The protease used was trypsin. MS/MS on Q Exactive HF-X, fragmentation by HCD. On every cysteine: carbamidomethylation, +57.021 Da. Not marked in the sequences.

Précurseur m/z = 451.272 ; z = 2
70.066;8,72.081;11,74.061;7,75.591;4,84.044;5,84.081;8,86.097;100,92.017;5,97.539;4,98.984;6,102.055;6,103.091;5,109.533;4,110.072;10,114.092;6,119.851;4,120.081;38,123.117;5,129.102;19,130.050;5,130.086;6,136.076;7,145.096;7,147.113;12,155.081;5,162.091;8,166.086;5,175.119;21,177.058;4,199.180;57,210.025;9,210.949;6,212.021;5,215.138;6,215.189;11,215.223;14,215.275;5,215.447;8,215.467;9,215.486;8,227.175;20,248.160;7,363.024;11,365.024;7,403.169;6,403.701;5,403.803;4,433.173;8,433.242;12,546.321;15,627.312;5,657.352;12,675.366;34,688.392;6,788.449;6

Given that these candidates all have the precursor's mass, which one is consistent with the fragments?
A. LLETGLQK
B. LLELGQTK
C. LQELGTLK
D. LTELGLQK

Option B, LLELGQTK.

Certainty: very strong, 99%
Explained peaks: imm T = 74.061 | imm E-H2O = 84.044 | imm K-NH3 = 84.081 | imm L/I = 86.097 | imm E = 102.055 | y1-H2O = 129.102 | y1-NH3 = 130.086 | y1 = 147.113 | a2 = 199.180 | b2 = 227.175 | y2 = 248.160 | y4 = 433.242 | y5 = 546.321 | y6-H2O = 657.352 | y6 = 675.366 | y7 = 788.449